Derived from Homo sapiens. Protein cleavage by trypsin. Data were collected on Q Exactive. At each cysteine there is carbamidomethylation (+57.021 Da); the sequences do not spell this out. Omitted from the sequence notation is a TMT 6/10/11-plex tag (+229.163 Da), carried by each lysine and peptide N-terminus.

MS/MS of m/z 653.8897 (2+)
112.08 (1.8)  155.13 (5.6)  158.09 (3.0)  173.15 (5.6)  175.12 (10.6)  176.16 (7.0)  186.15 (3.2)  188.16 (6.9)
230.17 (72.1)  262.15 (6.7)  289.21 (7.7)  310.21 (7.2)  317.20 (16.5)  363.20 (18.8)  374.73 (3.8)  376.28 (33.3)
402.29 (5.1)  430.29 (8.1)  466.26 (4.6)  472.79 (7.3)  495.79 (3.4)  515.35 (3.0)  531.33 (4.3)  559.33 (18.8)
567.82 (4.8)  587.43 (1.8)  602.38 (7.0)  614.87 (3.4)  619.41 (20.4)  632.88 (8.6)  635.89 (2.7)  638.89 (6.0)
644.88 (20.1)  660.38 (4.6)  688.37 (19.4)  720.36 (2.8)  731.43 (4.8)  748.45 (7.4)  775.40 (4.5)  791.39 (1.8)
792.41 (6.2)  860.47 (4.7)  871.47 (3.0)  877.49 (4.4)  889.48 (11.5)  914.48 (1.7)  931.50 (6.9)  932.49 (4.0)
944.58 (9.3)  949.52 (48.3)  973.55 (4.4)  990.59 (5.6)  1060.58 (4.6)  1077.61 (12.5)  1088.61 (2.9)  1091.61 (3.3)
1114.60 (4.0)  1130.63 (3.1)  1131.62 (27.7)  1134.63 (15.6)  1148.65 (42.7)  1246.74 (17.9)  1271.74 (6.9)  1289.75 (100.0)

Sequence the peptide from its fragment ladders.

Precursor m/z = 653.8897, charge = 2+, neutral mass = 1305.765 Da.

With water plus a proton (19.018) as the starting point, the y ladder from the C-terminus reads:
y1 376.28: +357.26 = K(+229.16)
y3 619.41: +243.13 = a gap, perhaps R + S
y4 748.45: +129.04 = E
y5 877.49: +129.04 = E
Intact peptide (MH+) less the final y ion: 429.28 = a gap, perhaps L/I + S, or T + V, after taking off the terminal +229.16

With a proton (1.007) as the starting point, the b ladder from the N-terminus reads:
b1 317.20: +316.19 = S with the terminal +229.16
b2 430.29: +113.09 = L/I
b3 559.33: +129.04 = E
b4 688.37: +129.04 = E
b5 775.40: +87.03 = S
b6 931.50: +156.10 = R
What remains between the final b ion and the whole peptide (MH+, less water)? 357.26 = K(+229.16)

The matching peptide is SLEESRK; 1305.766 Da is its calculated mass. The steps do not tell L from I, so the letters chosen there are not shown by the ladders.

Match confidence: confident
Explained peaks:
ion	m/z
y1	376.28
y3	619.41
y4	748.45
y4(2+)	374.73
y5	877.49
y6(2+)	495.79
b1	317.20
b2	430.29
b3	559.33
b4	688.37
b5	775.40
b6	931.50
b6(2+)	466.26
y2-NH3	515.35
y3-NH3	602.38
y4-NH3	731.43
y5-NH3	860.47
y6-NH3	973.55
b6-NH3	914.48
a1	289.21
a2	402.29
a3	531.33
a4	660.38
precursor-H2O(2+)	644.88
tag ion	230.17